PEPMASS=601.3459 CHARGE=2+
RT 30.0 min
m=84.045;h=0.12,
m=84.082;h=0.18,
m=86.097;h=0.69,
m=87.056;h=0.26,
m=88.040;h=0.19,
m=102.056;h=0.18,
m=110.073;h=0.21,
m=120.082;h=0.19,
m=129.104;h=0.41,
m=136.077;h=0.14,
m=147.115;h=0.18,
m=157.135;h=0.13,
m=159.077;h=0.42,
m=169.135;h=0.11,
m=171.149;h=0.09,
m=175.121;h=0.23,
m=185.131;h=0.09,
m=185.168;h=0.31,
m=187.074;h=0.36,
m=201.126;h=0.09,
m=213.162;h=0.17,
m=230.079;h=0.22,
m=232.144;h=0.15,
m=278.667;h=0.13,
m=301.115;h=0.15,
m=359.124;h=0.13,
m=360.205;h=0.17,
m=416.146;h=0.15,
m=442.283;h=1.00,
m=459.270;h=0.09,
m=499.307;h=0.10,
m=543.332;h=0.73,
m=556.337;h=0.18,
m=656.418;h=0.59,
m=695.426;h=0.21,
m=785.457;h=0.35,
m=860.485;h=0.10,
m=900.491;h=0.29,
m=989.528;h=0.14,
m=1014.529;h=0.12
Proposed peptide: VLEEGTDVVIK (prob. 45%); another sequence or form (prob. 55%)
Assigned peaks: y1+ at 147.115 | y8+ at 860.485 | y9+ at 989.528 | b2+ at 213.162 | y1-H2O+ at 129.104 | y5-NH3+ at 556.337 | y5-NH3++ at 278.667 | a2+ at 185.168 | imm(E-H2O) at 84.045 | imm(K-NH3) at 84.082 | imm(L/I) at 86.097 | imm(D) at 88.040 | imm(E) at 102.056

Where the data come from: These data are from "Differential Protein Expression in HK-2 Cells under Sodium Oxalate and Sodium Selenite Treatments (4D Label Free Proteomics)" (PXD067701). The material is from Homo sapiens. Sample details: strain: HK-2; material: cells; treatment: sodium oxalate. The digest was prepared with trypsin. Acquisition: HCD on Q Exactive.